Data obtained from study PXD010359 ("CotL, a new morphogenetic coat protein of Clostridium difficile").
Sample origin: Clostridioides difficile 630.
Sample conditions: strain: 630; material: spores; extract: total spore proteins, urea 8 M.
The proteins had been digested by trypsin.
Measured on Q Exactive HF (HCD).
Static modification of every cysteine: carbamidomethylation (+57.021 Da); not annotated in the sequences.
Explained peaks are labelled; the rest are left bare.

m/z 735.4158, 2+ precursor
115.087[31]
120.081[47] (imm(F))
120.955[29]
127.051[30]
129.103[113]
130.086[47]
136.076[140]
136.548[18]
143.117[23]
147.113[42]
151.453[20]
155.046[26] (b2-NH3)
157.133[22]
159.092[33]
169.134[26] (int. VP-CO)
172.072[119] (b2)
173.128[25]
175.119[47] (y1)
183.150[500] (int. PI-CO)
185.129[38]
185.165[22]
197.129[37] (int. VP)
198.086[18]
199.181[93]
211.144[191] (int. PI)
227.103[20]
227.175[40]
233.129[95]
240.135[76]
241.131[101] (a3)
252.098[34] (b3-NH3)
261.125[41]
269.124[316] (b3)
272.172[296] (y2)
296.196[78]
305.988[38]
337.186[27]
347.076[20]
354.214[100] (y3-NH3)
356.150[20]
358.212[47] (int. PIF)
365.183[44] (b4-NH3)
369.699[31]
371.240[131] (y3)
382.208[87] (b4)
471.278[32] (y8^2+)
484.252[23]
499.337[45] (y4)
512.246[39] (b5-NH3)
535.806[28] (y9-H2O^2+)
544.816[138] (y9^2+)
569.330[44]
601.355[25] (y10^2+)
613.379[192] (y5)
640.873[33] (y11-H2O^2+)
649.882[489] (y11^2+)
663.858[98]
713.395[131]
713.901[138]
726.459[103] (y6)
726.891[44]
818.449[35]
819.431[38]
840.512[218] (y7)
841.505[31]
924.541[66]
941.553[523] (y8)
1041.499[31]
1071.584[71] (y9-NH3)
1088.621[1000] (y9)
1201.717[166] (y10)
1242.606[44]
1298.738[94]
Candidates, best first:
1. GNPIFTNINKVPR (99%)
Mods: none | Formula: C66H108N20O18 | Calculated monoisotopic mass: 1468.8150 Da | Explained intensity: 72% | Cleavages seen: 11 of 12 | Organism: Clostridioides difficile | Stretches of unproven order: G1-N2